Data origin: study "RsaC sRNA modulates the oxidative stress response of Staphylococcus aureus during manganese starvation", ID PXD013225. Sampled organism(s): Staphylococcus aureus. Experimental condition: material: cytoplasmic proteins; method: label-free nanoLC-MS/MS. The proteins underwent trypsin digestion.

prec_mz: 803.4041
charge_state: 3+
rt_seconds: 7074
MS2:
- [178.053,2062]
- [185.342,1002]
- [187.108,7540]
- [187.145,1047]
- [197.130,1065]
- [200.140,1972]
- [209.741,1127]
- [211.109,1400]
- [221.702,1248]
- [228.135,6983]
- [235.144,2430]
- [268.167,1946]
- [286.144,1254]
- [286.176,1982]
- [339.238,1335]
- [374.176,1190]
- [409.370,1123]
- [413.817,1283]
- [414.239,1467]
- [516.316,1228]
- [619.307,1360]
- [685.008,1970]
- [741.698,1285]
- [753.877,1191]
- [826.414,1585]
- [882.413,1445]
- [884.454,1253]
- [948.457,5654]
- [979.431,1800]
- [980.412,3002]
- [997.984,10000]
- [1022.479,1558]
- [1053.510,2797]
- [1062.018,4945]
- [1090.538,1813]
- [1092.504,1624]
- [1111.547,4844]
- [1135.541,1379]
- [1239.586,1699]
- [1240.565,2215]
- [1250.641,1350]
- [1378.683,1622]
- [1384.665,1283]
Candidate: SVVQVEDNIEREKTTEFGEAK
Reliability: 90%
Other candidates: none
Modifications: none
Precursor mass error: +1.6 ppm
Explained intensity: 54%
Bond coverage: 6 of 20
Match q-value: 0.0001
Source protein: Protein translocase subunit SecA 1 (secA1, Q99VM2)
Location: 781-801
Measured neutral mass: 2407.190 Da
Interpreted peaks: 187.108 b2, 200.140 y2-18, 228.135 internal VQ, 268.167 b3-18, 286.176 b3, 414.239 b4, 826.414 y14^2, 882.413 y8, 948.457 y16^2, 997.984 y17^2, 1053.510 y18-17^2, 1062.018 y18^2, 1111.547 y19^2